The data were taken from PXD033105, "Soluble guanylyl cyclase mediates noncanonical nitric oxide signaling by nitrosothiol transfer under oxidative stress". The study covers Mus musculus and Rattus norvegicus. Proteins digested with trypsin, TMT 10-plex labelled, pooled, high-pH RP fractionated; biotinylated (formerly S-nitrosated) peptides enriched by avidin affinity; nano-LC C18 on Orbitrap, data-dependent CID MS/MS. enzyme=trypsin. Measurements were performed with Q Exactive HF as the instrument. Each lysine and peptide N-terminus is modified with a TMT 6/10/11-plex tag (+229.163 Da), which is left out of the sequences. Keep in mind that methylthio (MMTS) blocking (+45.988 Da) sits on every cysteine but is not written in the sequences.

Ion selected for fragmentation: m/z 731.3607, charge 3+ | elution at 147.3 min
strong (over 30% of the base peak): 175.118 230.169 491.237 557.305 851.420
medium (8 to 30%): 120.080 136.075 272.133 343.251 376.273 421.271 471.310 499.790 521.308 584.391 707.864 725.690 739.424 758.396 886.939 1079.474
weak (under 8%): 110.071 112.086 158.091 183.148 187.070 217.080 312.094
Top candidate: LQRELEDATETADAMNR (confidence 0.99)
Mods: only the fixed ones; Theoretical neutral mass: 2191.0742 Da; Intensity explained: 82%; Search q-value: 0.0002
Peak assignments: imm R-NH3 at 112.086, y1-NH3 at 158.091, y1 at 175.118, internal-DA at 187.070, whole tag at 230.169, y2-NH3 at 272.133, b1 at 343.251, b2 at 471.310, y4 at 491.237, b6(2+) at 499.790, b7(2+) at 557.305, b10(2+) at 707.864, precursor-NH3(3+) at 725.690, b4-NH3 at 739.424, b11(2+) at 758.396, b13(2+) at 851.420, b14(2+) at 886.939, y10 at 1079.474